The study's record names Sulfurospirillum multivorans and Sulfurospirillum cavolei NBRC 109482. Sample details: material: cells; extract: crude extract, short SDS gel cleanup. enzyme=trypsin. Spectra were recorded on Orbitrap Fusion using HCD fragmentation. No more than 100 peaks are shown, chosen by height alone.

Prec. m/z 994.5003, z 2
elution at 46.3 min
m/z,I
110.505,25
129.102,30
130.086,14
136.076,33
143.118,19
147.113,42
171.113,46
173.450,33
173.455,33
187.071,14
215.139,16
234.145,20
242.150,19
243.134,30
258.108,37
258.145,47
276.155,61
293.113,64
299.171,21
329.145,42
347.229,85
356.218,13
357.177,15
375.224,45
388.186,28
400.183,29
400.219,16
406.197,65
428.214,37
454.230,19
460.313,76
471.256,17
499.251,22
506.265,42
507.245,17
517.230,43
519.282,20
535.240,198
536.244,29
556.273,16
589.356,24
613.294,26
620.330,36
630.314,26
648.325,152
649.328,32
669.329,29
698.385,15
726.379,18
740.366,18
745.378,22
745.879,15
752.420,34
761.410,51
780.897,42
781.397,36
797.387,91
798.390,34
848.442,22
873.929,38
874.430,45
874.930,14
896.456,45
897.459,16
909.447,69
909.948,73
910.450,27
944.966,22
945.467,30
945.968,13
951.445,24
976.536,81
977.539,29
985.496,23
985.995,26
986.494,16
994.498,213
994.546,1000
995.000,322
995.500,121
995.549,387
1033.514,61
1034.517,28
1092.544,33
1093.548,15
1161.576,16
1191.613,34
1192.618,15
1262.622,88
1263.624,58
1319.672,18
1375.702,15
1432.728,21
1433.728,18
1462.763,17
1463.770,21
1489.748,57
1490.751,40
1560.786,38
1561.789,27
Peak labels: 995.000 precursor^2+ isotope | 994.498 precursor^2+ | 995.500 precursor^2+ 2nd isotope | 797.387 y7 | 1262.622 y11 | 909.948 y18^2+ isotope | 909.447 y18^2+ | 1033.514 y9 | 276.155 y2 | 1263.624 y11 isotope | 1489.748 y14 | 258.145 y2-H2O | 171.113 b2 | 896.456 y8 | 874.430 y17^2+ isotope | 375.224 y3 | 329.145 int. AAGE | 506.265 y4 | 780.897 y15^2+ | 147.113 y1 | 1490.751 y14 isotope | 1560.786 y15 | 873.929 y17^2+ | 258.108 int. AGE | 428.214 b5 | 781.397 y15^2+ isotope | 1191.613 b13 | 798.390 y7 isotope | 1092.544 b12 | 136.076 Y immonium | 945.467 y19^2+ isotope | 129.102 y1-H2O | 669.329 y5 | 1034.517 y9 isotope | 910.450 y18^2+ 2nd isotope | 1561.789 y15 isotope | 613.294 b8 | 985.995 precursor-H2O^2+ isotope | 985.496 precursor-H2O^2+ | 499.251 b6 | 944.966 y19^2+ | 745.378 y14^2+ | 1432.728 y13 | 299.171 b4 | 242.150 b3 | 143.118 a2 | 726.379 b9 | 1319.672 b15 | 740.366 y6 | 1433.728 y13 isotope | 471.256 a6 | 897.459 y8 isotope | 556.273 b7 | 400.219 a5 | 215.139 int. IT | 1161.576 y10 | 986.494 precursor-H2O^2+ 2nd isotope | 745.879 y14^2+ isotope | 1375.702 y12 | 1192.618 b13 isotope | 1093.548 b12 isotope | 698.385 a9 | 874.930 y17^2+ 2nd isotope | 130.086 y1-NH3 | 187.071 int. GE | 945.968 y19^2+ 2nd isotope
ID: VAAGEAGGITQHVGAYMVEK
Probability correct: 0.99
Close rivals: none
Chemical formula: C86H138N24O28S | Precursor mass error: +1.4 ppm | Matched intensity: 49% | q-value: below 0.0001